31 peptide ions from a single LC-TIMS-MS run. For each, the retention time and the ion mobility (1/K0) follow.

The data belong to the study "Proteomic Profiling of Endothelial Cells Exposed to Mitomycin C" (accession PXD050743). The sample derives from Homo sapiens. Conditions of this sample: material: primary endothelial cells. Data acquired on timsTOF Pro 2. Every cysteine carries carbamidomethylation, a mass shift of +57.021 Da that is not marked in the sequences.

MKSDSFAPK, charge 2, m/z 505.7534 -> 1/K0 0.879, RT 9.1 min
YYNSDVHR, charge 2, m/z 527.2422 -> 1/K0 0.877, RT 6.8 min
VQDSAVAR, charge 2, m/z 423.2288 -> 1/K0 0.770, RT 6.5 min
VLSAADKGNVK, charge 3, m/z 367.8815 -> 1/K0 0.756, RT 7.6 min
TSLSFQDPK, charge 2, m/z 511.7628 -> 1/K0 0.865, RT 19.0 min
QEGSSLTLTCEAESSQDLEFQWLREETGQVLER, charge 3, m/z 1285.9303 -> 1/K0 1.171, RT 58.9 min
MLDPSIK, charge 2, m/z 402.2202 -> 1/K0 0.763, RT 18.3 min
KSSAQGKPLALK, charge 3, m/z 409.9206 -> 1/K0 0.814, RT 8.2 min
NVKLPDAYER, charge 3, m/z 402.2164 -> 1/K0 0.772, RT 17.7 min
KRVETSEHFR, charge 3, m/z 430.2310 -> 1/K0 0.772, RT 6.0 min
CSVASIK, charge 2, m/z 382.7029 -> 1/K0 0.731, RT 9.6 min
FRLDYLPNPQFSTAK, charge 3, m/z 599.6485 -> 1/K0 0.830, RT 44.1 min
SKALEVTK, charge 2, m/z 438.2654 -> 1/K0 0.794, RT 7.5 min
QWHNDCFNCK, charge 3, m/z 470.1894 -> 1/K0 0.771, RT 11.3 min
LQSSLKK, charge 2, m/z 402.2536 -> 1/K0 0.774, RT 6.2 min
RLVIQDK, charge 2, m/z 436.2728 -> 1/K0 0.805, RT 9.8 min
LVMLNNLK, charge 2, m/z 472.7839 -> 1/K0 0.828, RT 31.6 min
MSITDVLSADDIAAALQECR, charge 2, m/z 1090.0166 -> 1/K0 1.219, RT 54.0 min
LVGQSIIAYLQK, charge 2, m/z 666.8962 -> 1/K0 0.981, RT 51.0 min
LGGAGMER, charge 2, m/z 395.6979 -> 1/K0 0.741, RT 8.4 min
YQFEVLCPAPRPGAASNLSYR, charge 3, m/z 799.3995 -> 1/K0 0.949, RT 39.4 min
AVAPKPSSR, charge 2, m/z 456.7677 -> 1/K0 0.812, RT 5.8 min
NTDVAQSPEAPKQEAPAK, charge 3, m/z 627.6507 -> 1/K0 0.903, RT 9.7 min
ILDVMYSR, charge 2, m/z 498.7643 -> 1/K0 0.855, RT 28.2 min
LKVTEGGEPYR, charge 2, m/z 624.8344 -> 1/K0 0.932, RT 12.3 min
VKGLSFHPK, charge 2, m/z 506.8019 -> 1/K0 0.907, RT 11.8 min
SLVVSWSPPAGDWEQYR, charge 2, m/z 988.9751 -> 1/K0 1.163, RT 51.9 min
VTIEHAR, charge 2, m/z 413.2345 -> 1/K0 0.797, RT 6.9 min
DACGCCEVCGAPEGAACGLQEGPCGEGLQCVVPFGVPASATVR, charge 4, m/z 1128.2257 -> 1/K0 1.182, RT 54.7 min
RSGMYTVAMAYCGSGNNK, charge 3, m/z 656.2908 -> 1/K0 0.943, RT 22.5 min
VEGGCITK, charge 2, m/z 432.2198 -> 1/K0 0.767, RT 7.5 min